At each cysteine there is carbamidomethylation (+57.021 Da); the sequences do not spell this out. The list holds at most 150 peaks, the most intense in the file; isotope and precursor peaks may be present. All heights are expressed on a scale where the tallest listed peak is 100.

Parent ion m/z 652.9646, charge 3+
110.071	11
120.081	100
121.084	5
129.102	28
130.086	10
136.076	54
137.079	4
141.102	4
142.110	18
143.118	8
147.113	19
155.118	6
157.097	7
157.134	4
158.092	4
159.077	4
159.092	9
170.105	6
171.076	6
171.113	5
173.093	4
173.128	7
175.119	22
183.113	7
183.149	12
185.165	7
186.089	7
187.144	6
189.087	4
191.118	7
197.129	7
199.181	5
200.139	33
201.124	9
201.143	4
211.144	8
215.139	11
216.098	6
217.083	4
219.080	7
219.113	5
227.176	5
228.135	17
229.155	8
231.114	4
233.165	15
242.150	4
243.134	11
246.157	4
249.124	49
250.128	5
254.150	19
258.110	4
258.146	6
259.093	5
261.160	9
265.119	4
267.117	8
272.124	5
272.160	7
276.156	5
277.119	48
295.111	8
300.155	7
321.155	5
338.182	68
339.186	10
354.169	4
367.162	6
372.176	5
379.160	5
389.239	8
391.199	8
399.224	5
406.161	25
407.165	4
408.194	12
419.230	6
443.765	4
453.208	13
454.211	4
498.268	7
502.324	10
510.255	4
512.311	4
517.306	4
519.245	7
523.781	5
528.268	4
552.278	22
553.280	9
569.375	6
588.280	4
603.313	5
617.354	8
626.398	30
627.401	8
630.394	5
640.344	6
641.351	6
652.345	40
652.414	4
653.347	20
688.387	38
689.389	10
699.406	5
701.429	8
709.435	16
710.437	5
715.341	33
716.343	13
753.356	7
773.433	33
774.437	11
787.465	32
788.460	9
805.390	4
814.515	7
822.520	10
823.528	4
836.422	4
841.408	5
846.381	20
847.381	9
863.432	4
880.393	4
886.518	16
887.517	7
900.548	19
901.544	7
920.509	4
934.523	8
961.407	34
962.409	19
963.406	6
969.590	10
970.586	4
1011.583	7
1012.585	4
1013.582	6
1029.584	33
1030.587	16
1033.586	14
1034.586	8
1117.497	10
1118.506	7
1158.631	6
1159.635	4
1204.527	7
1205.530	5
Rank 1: NLYTNFSGVDMYVDYR
Confidence: confident, 99%
Calculated mass: 1955.8724 Da
Error: -0.2 ppm
Matched intensity: 33%
Protein match: Putative beta-lysine N-acetyltransferase (ablB, A0A857DGP5)
Position in protein: 10-25
Precursor neutral mass: 1955.872 Da
Stretches of unproven order: N1-L2, T4-F6, G8-V9
Annotated peaks: Imm-F = 120.08 | Imm-F isotope = 121.08 | Imm-Y = 136.08 | Imm-Y isotope = 137.08 | y1-NH3+ = 158.09 | y1+ = 175.12 | a2+ = 200.14 | a2+ isotope = 201.14 | b2+ = 228.14 | GVD internal = 272.12 | y2-NH3+ = 321.16 | y2+ = 338.18 | y2+ isotope = 339.19 | YTN internal = 379.16 | b3+ = 391.20 | y3+ = 453.21 | y3+ isotope = 454.21 | y4+ = 552.28 | y4+ isotope = 553.28 | b5-H2O+ = 588.28 | y5+ = 715.34 | y5+ isotope = 716.34 | b6+ = 753.36 | y6+ = 846.38 | y6+ isotope = 847.38 | y7+ = 961.41 | y7+ isotope = 962.41 | y7+ 2nd isotope = 963.41 | y9+ = 1117.50 | y9+ isotope = 1118.51 | y10+ = 1204.53 | y10+ isotope = 1205.53
Likely interfering peptide: FEELVADLIEK, charge 2, m/z 653.35; its peaks: y1+ = 147.11 | y2+ = 276.16 | b2+ = 277.12 | y3+ = 389.24 | b3+ = 406.16 | y4+ = 502.32 | b4+ = 519.25 | y5+ = 617.35 | y6+ = 688.39 | y9+ = 1029.58 | y10+ = 1158.63

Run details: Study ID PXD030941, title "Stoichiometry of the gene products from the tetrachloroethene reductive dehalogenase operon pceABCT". Sampled organism(s): Dehalobacter restrictus. Peptides were generated by digestion with trypsin. Acquisition: HCD on Orbitrap Exploris 480.